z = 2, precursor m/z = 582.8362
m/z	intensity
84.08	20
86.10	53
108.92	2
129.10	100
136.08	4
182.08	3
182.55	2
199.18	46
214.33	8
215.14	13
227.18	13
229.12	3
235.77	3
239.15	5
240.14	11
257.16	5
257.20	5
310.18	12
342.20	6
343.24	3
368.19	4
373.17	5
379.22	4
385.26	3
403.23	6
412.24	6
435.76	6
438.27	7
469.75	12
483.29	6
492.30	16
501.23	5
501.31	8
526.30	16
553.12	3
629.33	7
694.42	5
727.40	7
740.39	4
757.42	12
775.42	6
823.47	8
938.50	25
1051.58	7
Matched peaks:
84.08  Imm-K-NH3
86.10  Imm-L/I
136.08  Imm-Y
182.08  y1
199.18  a2
227.18  b2
229.12  internal LD
257.16  internal KQ
257.20  internal KK
310.18  y2
342.20  b3
373.17  internal DEK
385.26  internal KQK
403.23  y6-H2O^2
412.24  y6^2
438.27  y3
469.75  y7^2
483.29  b8-H2O^2
492.30  b8^2
501.23  internal DEKQ
526.30  y8^2
694.42  y5
727.40  b6
823.47  y6
938.50  y7
1051.58  y8
First choice: LLDEKQKKY
Match probability: 0.99
Mods: none
Monoisotopic mass: 1163.6550 Da
Share of listed intensity explained: 60%
Protein: Probable serine carboxypeptidase CPVL (CPVL, Q9H3G5)
Position in protein: 258-266

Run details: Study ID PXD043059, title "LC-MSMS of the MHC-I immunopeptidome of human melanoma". The origin of the sample is Homo sapiens. The analysis was done without digesting the sample with a protease. The measurements were made on orbitrap.